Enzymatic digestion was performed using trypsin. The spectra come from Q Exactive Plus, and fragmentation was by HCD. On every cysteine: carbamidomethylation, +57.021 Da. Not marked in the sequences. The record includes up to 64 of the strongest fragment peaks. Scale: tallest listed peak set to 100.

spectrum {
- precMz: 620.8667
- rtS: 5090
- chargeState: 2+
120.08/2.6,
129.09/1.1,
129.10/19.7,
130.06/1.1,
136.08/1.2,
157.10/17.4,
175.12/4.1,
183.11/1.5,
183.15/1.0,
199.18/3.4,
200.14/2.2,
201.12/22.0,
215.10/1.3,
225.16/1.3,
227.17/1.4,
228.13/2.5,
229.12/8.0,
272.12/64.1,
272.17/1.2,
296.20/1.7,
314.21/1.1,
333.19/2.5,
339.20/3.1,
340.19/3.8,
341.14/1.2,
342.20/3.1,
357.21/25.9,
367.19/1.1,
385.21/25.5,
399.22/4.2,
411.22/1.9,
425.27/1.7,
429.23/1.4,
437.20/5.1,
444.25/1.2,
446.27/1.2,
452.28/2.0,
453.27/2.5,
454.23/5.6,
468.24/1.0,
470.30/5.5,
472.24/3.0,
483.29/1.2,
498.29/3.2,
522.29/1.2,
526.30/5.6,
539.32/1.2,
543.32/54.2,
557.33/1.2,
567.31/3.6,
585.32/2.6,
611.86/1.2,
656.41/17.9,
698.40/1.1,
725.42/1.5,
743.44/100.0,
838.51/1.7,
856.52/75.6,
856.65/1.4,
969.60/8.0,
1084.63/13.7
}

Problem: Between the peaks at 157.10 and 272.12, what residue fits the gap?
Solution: Between the peaks lies a gap of 115.02, matching aspartate (D), for which the residue mass is 115.03.

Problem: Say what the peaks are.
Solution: 129.10 a2 | 157.10 b2 | 175.12 y1 | 183.11 int IS-H2O | 199.18 int II-CO | 201.12 int IS | 215.10 int VD | 227.17 int II | 229.12 int DI | 272.12 b3 | 296.20 int IIS-H2O | 314.21 int IIS | 333.19 y3 | 342.20 int DII | 357.21 a4 | 367.19 b4-H2O | 385.21 b4 | 429.23 int DIIS | 446.27 y4 | 470.30 a5 | 498.29 b5 | 526.30 y5-NH3 | 543.32 y5 | 557.33 a6 | 567.31 b6-H2O | 585.32 b6 | 611.86 prec-H2O++ | 656.41 y6 | 698.40 b7 | 725.42 y7-H2O | 743.44 y7 | 838.51 y8-H2O | 856.52 y8 | 969.60 y9 | 1084.63 y10

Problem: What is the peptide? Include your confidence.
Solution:
#1 GVDIISLPLGTR [confident]

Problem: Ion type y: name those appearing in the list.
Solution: y1, y3, y4, y5, y6, y7, y8, y9 and y10.

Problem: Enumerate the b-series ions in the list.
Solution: b2, b3, b4, b5, b6 and b7.

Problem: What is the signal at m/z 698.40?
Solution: Assignment for m/z 698.40: b7, i.e. the first 7 residues (GVDIISL), charge 1+.